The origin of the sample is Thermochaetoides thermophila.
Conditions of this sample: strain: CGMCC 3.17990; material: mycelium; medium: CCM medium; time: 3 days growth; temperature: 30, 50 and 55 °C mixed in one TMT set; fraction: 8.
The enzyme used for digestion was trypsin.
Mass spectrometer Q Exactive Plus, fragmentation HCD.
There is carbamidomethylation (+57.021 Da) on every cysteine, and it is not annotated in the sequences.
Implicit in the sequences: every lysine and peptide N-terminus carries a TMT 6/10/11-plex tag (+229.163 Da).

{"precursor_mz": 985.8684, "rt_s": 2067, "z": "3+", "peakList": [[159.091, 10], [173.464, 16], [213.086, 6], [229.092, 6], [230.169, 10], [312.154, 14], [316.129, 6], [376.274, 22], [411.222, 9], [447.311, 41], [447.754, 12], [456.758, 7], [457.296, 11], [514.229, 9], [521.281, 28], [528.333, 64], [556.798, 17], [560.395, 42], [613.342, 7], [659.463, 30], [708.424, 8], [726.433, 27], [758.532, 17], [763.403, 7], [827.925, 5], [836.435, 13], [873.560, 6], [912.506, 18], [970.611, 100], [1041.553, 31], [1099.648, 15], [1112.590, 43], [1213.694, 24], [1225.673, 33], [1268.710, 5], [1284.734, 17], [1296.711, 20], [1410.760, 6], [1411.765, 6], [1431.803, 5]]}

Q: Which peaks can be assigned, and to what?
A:
159.09  immonium W
213.09  int PD
229.09  int NN
230.17  cleaved tag
312.15  int PDV
316.13  int WE
376.27  y1
411.22  int PDVV
447.31  y2
457.30  b2
514.23  int PTWE
528.33  b3
560.40  y3
659.46  y4
708.42  b5-H2O
726.43  b5
758.53  y5
873.56  y6
912.51  b6
970.61  y7
1041.55  b7
1099.65  y8
1112.59  b8
1213.69  y9
1225.67  b9
1268.71  a10
1284.73  y10
1296.71  b10
1410.76  b11
1411.77  b11 isotope
1431.80  y11

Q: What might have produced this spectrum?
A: NLAPTWEALANNFANEPDVVIAK 99%

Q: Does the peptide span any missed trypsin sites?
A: No, none.

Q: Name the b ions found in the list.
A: b2, b3, b5, b6, b7, b8, b9, b10 and b11.

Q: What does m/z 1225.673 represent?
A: The peak at m/z 1225.673 belongs to b9, i.e. the first 9 residues (NLAPTWEAL), charge 1+.

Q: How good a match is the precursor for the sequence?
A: m/z calculated: 985.8709. Resulting error: -2.5 ppm.